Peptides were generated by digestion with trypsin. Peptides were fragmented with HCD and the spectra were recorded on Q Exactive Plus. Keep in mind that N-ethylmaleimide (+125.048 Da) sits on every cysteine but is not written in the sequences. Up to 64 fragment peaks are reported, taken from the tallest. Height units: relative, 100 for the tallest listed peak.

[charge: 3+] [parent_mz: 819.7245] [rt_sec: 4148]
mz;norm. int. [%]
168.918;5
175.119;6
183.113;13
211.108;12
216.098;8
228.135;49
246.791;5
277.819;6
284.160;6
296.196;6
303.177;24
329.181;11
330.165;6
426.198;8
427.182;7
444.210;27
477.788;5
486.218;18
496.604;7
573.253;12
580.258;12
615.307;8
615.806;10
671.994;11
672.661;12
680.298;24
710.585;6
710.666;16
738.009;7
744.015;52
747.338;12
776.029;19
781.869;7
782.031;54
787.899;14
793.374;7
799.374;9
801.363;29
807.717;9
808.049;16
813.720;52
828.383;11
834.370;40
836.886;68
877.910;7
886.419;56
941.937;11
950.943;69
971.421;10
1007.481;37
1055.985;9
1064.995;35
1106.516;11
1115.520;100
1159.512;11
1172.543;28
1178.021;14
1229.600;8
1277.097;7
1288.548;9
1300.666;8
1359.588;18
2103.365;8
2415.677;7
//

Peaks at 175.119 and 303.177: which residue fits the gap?
Gap of 128.058 observed, consistent with residue mass 128.059 for glutamine (Q).

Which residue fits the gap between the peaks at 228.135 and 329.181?
The match is threonine (T): gap 101.046, residue mass 101.048.

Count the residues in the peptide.
22 residues in total.

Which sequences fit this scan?
  INTDLEVANKAESTHSNNSEQR [99%]

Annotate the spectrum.
175.12 [y1], 211.11 [b2-NH3], 216.10 [int. NT], 228.14 [b2], 303.18 [y2], 329.18 [b3], 330.17 [int. TDL], 426.20 [b4-H2O], 427.18 [b4-NH3], 444.21 [b4], 486.22 [y8 2+], 580.26 [y10 2+], 680.30 [y12 2+], 744.02 [y20 3+], 747.34 [y6], 782.03 [y21 3+], 801.36 [y14 2+], 813.72 [prec-H2O 3+], 834.37 [y7], 836.89 [y15 2+], 877.91 [y16-NH3 2+], 886.42 [y16 2+], 941.94 [y17-H2O 2+], 950.94 [y17 2+], 971.42 [y8], 1007.48 [y18 2+], 1055.99 [y19-H2O 2+], 1065.00 [y19 2+], 1106.52 [y20-H2O 2+], 1115.52 [y20 2+], 1159.51 [y10], 1172.54 [y21 2+], 1288.55 [y11], 1359.59 [y12]